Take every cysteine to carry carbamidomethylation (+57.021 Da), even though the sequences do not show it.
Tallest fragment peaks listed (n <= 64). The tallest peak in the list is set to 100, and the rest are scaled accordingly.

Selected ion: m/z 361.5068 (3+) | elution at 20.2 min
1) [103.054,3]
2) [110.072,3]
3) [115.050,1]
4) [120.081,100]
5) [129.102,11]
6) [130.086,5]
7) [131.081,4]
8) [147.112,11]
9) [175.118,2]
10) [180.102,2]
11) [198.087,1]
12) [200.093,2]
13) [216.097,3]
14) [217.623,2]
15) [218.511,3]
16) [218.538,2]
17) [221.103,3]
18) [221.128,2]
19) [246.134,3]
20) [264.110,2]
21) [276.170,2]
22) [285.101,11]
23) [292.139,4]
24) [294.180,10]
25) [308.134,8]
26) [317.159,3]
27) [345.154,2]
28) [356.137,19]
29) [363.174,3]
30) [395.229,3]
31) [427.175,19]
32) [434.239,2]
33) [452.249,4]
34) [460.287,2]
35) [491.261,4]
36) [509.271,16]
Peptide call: M(ox)HAAFGGTFK, probability 99%
Elemental formula: C49H71N13O13S
Share of listed intensity explained: 87%
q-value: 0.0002
Taxon: Homo sapiens
Observed mass: 1081.499 Da
Stretches of unproven order: M1-H2
Fragment assignments:
* 147.112 = y1
* 294.180 = y2
* 395.229 = y3
* 452.249 = y4
* 509.271 = y5
* 285.101 = b2
* 356.137 = b3
* 427.175 = b4
* 129.102 = y1-H2O
* 130.086 = y1-NH3
* 276.170 = y2-H2O
* 434.239 = y4-H2O
* 217.623 = y4-H2O++
* 491.261 = y5-H2O
* 246.134 = y5-H2O++
* 221.103 = b2-CH4SO
* 292.139 = b3-CH4SO
* 363.174 = b4-CH4SO
* 115.050 = internal GG
* 198.087 = internal GGT-H2O
* 216.097 = internal GGT
* 110.072 = immonium H
* 120.081 = immonium F

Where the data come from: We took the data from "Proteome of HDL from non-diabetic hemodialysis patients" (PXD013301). In terms of species, the sample is from Homo sapiens. Conditions of this sample: material: HDL from plasma; clinical group: healthy control (potential kidney donor). Enzyme used for proteolysis: trypsin. Instrument | Q Exactive.